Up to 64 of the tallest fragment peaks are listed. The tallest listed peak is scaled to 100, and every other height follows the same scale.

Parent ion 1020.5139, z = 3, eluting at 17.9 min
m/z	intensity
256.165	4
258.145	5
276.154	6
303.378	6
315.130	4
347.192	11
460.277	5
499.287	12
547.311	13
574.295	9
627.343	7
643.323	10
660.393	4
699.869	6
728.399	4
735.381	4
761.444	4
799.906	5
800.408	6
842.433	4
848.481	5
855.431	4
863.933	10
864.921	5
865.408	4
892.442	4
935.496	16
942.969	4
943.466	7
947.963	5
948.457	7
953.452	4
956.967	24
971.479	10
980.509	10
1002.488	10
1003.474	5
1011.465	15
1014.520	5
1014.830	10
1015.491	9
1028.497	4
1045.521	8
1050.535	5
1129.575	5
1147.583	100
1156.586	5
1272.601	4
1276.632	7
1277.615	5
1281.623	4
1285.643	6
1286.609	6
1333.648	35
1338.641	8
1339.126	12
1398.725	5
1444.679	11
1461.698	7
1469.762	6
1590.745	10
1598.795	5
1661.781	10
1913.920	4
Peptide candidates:
1) ALAKDQTNEGKELAEQGEPDSSTLSLAEK (fairly high, 90%)
Calculated mass: 3058.4942 Da | Precursor mass error: +8.4 ppm | Intensity explained: 84% | Cleavages seen: 25 of 28 | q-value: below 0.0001 | From protein: Supervillin (SVIL, O95425) | Residues: 790-818 | Observed mass: 3058.520 Da
Interpreted peaks:
256.165	4	b3
258.145	5	y2-H2O
276.154	6	y2
303.378	6	?
315.130	4	internal-EQG
347.192	11	y3
460.277	5	y4
499.287	12	b5
547.311	13	y5
574.295	9	y11^2+
627.343	7	b6
643.323	10	b12^2+
660.393	4	y6
699.869	6	b13^2+
728.399	4	b7
735.381	4	b14^2+
761.444	4	y7
799.906	5	b15^2+
800.408	6	b15^2+ 13C
842.433	4	b8
848.481	5	y8
855.431	4	b16-NH3^2+
863.933	10	b16^2+
864.921	5	?
865.408	4	?
892.442	4	b17^2+
935.496	16	y9
942.969	4	?
943.466	7	y18-H2O^2+
947.963	5	b18-H2O^2+
948.457	7	b18-NH3^2+
953.452	4	b9-H2O
956.967	24	b18^2+
971.479	10	b9
980.509	10	?
1002.488	10	?
1003.474	5	?
1011.465	15	b10-NH3
1014.520	5	parent-H2O^3+
1014.830	10	parent-NH3^3+
1015.491	9	?
1028.497	4	b10
1045.521	8	?
1050.535	5	y10
1129.575	5	y11-H2O
1147.583	100	y11
1156.586	5	b11
1272.601	4	y24-NH3^2+
1276.632	7	y12
1277.615	5	?
1281.623	4	?
1285.643	6	b12
1286.609	6	?
1333.648	35	y13
1338.641	8	y25^2+
1339.126	12	?
1398.725	5	b13
1444.679	11	y14-NH3
1461.698	7	y14
1469.762	6	b14
1590.745	10	y15
1598.795	5	b15
1661.781	10	y16
1913.920	4	?

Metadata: The origin of the sample is Homo sapiens. Conditions of this sample: material: cell-derived xenograft tumor; extract: HA-agarose immunoprecipitate, tryptic digest. The proteins had been digested by trypsin. Spectra were acquired by HCD fragmentation; the instrument was Q Exactive HF.